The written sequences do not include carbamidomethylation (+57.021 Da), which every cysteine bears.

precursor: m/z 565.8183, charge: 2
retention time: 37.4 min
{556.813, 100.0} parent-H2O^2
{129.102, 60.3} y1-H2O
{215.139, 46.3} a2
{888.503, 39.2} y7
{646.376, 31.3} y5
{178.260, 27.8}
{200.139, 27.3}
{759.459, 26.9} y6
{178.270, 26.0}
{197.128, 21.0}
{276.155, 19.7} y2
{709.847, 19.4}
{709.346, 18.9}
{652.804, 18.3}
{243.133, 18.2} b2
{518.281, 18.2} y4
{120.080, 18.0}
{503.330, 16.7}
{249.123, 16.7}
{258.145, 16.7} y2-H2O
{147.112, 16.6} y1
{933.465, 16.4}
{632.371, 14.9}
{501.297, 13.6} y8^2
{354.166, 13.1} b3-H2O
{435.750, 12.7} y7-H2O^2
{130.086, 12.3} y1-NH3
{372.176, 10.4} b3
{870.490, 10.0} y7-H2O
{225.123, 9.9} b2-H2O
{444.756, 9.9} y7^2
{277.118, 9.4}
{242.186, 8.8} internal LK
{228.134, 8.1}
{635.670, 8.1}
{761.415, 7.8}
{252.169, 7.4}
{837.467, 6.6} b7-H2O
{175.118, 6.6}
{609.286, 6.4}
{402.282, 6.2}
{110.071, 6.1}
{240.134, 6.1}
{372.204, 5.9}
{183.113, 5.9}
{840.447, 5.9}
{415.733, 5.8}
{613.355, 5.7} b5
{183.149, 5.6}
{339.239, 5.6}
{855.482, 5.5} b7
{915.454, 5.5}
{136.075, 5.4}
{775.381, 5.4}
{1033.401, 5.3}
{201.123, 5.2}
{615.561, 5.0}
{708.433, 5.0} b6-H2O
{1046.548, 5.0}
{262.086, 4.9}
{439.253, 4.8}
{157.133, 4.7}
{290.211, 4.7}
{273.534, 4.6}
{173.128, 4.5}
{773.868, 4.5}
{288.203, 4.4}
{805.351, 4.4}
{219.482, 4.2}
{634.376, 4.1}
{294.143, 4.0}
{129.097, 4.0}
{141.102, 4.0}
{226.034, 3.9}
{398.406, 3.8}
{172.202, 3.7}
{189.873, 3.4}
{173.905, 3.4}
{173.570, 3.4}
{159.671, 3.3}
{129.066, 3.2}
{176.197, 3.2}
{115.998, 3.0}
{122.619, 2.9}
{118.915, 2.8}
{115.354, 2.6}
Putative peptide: ELELKLEEK, 99%
Modified residues: none; Elemental formula: C50H87N11O18; Share of listed intensity explained: 51%; Protein: Microtubule-associated protein (MAP2, A0A8I5R684); Location: 521-529; Neutral mass: 1129.622 Da; Residues the ladder does not order: L6-E7

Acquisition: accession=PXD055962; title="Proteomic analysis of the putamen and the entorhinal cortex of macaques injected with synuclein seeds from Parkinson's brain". enzyme=trypsin. Fragmentation was carried out by HCD, with Orbitrap Fusion Lumos as the instrument.